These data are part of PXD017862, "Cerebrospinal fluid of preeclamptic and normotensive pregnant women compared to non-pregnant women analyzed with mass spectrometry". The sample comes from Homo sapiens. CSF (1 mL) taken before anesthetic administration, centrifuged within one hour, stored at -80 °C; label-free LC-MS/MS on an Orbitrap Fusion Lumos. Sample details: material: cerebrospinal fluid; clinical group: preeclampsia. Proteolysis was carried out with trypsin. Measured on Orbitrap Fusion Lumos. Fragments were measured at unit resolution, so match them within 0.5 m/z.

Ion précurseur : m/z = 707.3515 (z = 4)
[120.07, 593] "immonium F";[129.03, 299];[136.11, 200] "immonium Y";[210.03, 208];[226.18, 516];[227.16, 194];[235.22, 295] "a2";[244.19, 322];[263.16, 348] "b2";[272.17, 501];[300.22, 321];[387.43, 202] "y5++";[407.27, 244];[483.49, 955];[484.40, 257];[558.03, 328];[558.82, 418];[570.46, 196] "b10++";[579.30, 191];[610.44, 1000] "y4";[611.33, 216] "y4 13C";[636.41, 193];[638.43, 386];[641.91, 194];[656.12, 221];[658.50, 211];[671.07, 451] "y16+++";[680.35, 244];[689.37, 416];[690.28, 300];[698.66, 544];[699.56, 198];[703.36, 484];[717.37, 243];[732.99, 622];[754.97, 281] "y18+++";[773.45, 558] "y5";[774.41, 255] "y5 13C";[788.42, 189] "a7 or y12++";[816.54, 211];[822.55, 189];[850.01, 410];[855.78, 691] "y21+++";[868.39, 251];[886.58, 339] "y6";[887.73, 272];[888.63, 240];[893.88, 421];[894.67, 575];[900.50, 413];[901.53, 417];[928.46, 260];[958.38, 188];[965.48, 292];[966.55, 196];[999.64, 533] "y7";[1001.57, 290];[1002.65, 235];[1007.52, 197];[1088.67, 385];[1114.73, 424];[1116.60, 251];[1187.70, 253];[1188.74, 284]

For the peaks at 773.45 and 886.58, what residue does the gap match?
Delta = 113.13; match: leucine or isoleucine (L/I) (residue mass 113.08).

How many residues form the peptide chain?
23 residues in total.

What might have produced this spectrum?
FDTNSHNHDALLKNYGLLYC(cam)FRK, almost certain

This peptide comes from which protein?
Chorionic somatomammotropin hormone 1 (CSH1, P0DML2), residues 172 to 194; it is shared, with other genes numbering 1.

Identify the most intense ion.
Ion: y4. m/z: 610.44. Corresponds to the last 4 residues (CFRK), charge 1+.